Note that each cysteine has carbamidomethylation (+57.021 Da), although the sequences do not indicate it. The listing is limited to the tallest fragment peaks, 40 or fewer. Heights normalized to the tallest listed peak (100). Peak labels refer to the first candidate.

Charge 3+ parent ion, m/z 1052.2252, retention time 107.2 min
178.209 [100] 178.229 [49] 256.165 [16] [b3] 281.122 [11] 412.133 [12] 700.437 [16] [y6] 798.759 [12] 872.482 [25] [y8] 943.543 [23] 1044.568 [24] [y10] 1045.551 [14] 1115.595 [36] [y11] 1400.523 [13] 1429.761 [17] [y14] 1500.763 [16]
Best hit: AAIISAEGDSK(+114.04)AAELIANSLATAGDGLIELR (0.60)
Neutral mass: 3153.654 Da

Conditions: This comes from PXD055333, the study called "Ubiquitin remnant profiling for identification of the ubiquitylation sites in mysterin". This sample is of Homo sapiens origin. Experimental condition: strain: HEK293T; material: cells; genotype: mysterin RING finger and ATPase mutant (H4014N/K2426A/K2775A) overexpression; extract: K-ε-GG ubiquitin remnant peptide enrichment. Proteolytic enzyme: trypsin. Acquired on Orbitrap Fusion Lumos with HCD.